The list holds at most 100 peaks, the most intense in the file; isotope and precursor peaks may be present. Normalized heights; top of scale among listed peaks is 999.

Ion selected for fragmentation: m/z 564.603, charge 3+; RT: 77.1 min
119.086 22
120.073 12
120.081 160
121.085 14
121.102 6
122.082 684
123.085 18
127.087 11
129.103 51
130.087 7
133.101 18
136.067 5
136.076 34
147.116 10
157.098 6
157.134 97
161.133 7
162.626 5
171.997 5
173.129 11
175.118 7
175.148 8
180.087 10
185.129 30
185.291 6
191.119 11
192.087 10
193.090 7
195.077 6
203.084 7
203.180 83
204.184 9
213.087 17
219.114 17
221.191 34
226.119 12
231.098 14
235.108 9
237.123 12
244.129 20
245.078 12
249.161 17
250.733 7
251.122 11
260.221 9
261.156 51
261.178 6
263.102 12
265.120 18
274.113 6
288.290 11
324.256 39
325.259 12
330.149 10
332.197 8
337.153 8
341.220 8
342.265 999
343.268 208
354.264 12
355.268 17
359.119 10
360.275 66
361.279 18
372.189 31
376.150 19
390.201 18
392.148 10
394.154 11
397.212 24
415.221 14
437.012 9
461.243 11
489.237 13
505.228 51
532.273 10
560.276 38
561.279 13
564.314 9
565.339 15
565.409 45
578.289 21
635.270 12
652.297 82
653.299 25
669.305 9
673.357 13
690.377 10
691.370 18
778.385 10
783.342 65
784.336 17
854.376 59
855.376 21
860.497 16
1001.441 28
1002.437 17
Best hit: AIETYIFAMFDENK (confidence 0.99)
PTMs: none; Calculated mass: 1690.7913 Da; Matched intensity: 27%; Bonds covered: 11 of 13
Fragment ions:
| m/z | ion |
|---|---|
| 147.116 | y1 |
| 261.156 | y2 |
| 390.201 | y3 |
| 505.228 | y4 |
| 652.297 | y5 |
| 783.342 | y6 |
| 854.376 | y7 |
| 1001.441 | y8 |
| 185.129 | b2 |
| 415.221 | b4 |
| 578.289 | b5 |
| 691.370 | b6 |
| 129.103 | y1-H2O |
| 130.087 | y1-NH3 |
| 244.129 | y2-NH3 |
| 372.189 | y3-H2O |
| 635.270 | y5-NH3 |
| 397.212 | b4-H2O |
| 560.276 | b5-H2O |
| 673.357 | b6-H2O |
| 157.134 | a2 |
| 332.197 | int. IFA |
| 359.119 | int. DEN |
| 392.148 | int. FDE |
| 120.081 | immonium F |
| 136.076 | immonium Y |
| 121.085 | immonium F M+1 |
| 561.279 | b5-H2O M+1 |
| 653.299 | y5 M+1 |
| 855.376 | y7 M+1 |
| 1002.437 | y8 M+1 |

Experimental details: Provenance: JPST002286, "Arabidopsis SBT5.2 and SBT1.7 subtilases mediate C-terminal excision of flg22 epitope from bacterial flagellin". Conditions of this sample: organism: Arabidopsis thaliana; strain: Columbia; material: submerged culture medium; genotype: wild type; medium: B5 liquid medium with 1% sucrose; extract: Lys-C/trypsin digest. enzyme=trypsin. Acquisition: HCD on Q Exactive.